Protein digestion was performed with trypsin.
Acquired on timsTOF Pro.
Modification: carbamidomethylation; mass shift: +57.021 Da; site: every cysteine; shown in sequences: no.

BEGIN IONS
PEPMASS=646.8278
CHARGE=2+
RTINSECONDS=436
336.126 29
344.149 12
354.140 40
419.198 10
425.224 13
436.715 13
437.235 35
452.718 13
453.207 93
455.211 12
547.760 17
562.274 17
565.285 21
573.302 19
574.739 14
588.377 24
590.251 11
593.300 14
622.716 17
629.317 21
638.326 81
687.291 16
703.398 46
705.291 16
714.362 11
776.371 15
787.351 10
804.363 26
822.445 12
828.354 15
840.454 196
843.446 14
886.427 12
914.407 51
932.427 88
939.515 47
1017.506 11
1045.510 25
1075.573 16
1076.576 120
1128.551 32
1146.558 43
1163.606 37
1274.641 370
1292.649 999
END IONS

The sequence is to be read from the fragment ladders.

The neutral mass of the precursor (m/z 646.8278, 2+) is 1291.641 Da.

y series, C-terminal residue first, counted from water plus a proton (19.018):
y? 588.377: +569.359 = an unread stretch
y? 703.398: +115.021 = D
y? 840.454: +137.056 = H
y? 939.515: +99.061 = V
y? 1076.576: +137.061 = H
y? 1163.606: +87.030 = S
Remainder from the last y ion to MH+: 129.04 = E

b series (read from the N-terminus; start 1.007, a proton):
b? 354.140: +353.133 = an unread stretch
b? 453.207: +99.067 = V
b? 705.291: +252.084 = a gap, perhaps D + H
b? 804.363: +99.072 = V
b? 932.427: +128.064 = Q
b? 1045.510: +113.083 = L/I
b? 1146.558: +101.048 = T
Taking water and the last b ion from MH+ leaves 128.08 = K

ESHVHDVQITK, calculated mass 1291.652 Da, is the peptide that was matched. These steps cannot tell L from I.

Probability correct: 99%
Explained peaks: b3-H2O at 336.126; b6-H2O^2 at 344.149; b3 at 354.140; b4 at 453.207; y10-H2O^2 at 573.302; y5 at 588.377; p-NH3^2 at 638.326; b6-H2O at 687.291; y6 at 703.398; b6 at 705.291; a7 at 776.371; b7 at 804.363; y7-H2O at 822.445; y7 at 840.454; b8-H2O at 914.407; b8 at 932.427; y8 at 939.515; a9 at 1017.506; b9 at 1045.510; y9 at 1076.576; b10-H2O at 1128.551; b10 at 1146.558; y10 at 1163.606; p at 1292.649